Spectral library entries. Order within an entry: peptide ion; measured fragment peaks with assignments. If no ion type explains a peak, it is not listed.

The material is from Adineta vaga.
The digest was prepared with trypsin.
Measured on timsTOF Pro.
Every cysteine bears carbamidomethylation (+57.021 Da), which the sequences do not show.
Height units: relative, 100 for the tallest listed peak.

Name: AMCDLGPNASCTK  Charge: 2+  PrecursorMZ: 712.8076
363.117 7 b3
389.150 15 int. CDL
408.188 5 y3
478.143 16 b4
495.222 9 y4
563.232 11 a5
566.262 9 y5
591.229 20 b5
611.762 8 y11^2
648.252 17 b6
680.301 4 y6
777.355 38 y7
816.372 5 y8-H2O
834.377 100 y8
947.458 20 y9
1062.488 12 y10
1063.499 13 y10 iso1
1222.529 8 y11
Confidence: 0.99

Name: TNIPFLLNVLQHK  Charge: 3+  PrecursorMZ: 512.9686
266.162 27 y2-H2O
284.175 27 y2
341.219 9 int. LLN
358.212 54 int. IPF
379.209 7 int. LQH
395.208 29 y3-NH3
412.233 29 y3
455.264 9 int. NVLQ
471.298 13 int. IPFL
525.316 60 y4
573.304 11 b5
585.339 28 int. PFLLN
596.356 8 y10-NH3^2
607.358 8 y5-NH3
624.385 32 y5
661.400 20 y11^2
684.413 20 int. PFLLNV
686.386 7 b6
738.426 92 y6
834.483 25 y7-NH3
851.510 92 y7
947.567 20 y8-NH3
964.597 56 y8
1111.660 20 y9
1112.670 20 y9 iso1
1208.718 100 y10
Confidence: 0.99

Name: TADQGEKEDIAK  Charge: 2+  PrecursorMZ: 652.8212
288.121 1 b3
331.233 4 y3
416.178 2 b4
445.231 1 y8^2
446.263 3 y4
486.256 2 int. KEDI
557.292 2 y5-H2O
558.273 3 y5-NH3
575.306 4 y5
584.234 2 b6-H2O
602.247 1 b6
602.297 5 y11^2
703.401 8 y6
832.444 3 y7
859.383 2 b8
889.464 17 y8
956.404 1 b9-H2O
974.410 11 b9
1017.526 5 y9
1069.478 1 b10-H2O
1087.486 6 b10
1132.551 27 y10
1158.529 4 b11
1186.574 2 y11-NH3
1304.639 100 precursor
Confidence: 0.99

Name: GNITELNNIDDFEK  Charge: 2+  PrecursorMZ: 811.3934
497.235 31 b5-H2O
653.277 46 y5
766.364 24 y6
880.409 41 y7
977.434 100 y8-NH3
994.448 73 y8
1107.534 68 y9
1236.574 36 y10
1337.627 41 y11
Confidence: 0.99